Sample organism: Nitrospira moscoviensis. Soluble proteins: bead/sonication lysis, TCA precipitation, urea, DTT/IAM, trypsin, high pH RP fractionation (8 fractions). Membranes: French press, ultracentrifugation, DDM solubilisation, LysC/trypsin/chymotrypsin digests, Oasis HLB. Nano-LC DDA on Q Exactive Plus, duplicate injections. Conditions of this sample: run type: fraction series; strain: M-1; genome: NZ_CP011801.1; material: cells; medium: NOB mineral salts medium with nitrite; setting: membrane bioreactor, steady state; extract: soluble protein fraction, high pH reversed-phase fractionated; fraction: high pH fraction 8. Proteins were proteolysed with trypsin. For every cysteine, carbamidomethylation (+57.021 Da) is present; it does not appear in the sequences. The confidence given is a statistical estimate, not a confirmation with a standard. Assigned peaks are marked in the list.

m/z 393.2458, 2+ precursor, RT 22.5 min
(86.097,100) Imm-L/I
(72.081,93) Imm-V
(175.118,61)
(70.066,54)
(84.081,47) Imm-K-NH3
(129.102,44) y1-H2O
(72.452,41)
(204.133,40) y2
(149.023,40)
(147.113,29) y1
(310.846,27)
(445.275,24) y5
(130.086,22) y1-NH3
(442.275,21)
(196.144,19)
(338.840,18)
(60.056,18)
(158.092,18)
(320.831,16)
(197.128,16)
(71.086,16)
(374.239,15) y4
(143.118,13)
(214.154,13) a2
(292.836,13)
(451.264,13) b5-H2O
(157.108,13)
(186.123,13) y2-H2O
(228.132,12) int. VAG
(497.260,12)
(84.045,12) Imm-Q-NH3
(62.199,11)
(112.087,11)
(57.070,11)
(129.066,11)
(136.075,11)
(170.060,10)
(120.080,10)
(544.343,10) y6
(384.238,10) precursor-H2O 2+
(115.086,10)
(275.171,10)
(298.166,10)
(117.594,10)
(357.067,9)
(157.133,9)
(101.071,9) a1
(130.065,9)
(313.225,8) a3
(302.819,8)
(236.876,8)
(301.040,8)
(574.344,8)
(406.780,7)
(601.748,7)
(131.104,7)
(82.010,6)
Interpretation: QIVAGIGK (0.99)
Modified residues: none
Monoisotopic mass: 784.4807 Da
Share of listed intensity explained: 45%
Bonds covered: 5 of 7
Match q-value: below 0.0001
Taxon: Nitrospira moscoviensis